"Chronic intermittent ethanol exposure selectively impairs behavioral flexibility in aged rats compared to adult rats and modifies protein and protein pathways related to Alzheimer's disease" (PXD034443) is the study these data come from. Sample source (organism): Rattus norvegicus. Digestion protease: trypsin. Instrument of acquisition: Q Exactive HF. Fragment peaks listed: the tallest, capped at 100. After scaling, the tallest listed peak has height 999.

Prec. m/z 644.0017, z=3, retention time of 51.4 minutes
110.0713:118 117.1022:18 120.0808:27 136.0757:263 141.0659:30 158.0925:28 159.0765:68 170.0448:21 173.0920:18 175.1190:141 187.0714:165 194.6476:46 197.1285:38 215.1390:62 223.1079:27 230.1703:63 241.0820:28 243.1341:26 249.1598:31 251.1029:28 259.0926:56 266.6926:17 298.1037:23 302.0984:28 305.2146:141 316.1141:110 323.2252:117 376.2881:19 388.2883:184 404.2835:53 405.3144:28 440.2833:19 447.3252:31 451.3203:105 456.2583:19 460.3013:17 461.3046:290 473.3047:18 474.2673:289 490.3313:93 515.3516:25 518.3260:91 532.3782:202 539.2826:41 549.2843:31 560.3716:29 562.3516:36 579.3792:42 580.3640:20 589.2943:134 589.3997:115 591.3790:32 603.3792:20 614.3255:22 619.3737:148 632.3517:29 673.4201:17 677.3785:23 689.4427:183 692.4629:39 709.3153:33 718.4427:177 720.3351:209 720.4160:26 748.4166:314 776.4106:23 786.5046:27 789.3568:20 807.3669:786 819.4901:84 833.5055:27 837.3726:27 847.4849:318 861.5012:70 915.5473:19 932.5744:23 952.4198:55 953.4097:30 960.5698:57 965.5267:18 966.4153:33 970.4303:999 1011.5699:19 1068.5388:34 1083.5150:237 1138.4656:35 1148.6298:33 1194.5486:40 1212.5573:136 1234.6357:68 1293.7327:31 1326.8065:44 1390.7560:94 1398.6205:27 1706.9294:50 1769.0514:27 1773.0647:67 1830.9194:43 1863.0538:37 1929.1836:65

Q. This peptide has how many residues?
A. The peptide is 14 residues long.

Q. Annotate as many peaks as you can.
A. 175.1190: y1, 474.2673: y4, 589.2943: y5, 720.3351: y6, 807.3669: y7, 970.4303: y8, 1083.5150: y9, 1212.5573: y10, 1398.6205: y12, 1830.9194: y13, 532.3782: b2, 266.6926: b2^2, 589.3997: b3, 718.4427: b4, 847.4849: b5, 960.5698: b6, 158.0925: y1-17, 456.2583: y4-18, 789.3568: y7-18, 952.4198: y8-18, 953.4097: y8-17, 1194.5486: y10-18, 515.3516: b2-17, 819.4901: a5, 932.5744: a6, 159.0765: GE-28 internal, 187.0714: GE internal, 215.1390: EI-28 internal, 223.1079: YS-28 internal, 241.0820: EE-18 internal, 243.1341: EI internal, 251.1029: YS internal, 259.0926: EE internal, 298.1037: GEE-18 internal, 302.0984: DEG internal, 316.1141: GEE internal, 490.3313: K[TMTpro]G internal, 619.3737: K[TMTpro]GE internal, 748.4166: K[TMTpro]GEE internal, 136.0757: Imm-Y, 305.2146: tag ion

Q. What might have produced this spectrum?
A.
- VK[TMTpro]GEEIYSMDEGIR	0.99

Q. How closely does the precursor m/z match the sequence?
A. The m/z calculates to 644.0019, so the error is -0.3 ppm.

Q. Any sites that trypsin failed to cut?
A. Cleavage was missed after K2, for a total of 1.

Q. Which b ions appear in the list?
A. b2, b3, b4, b5 and b6.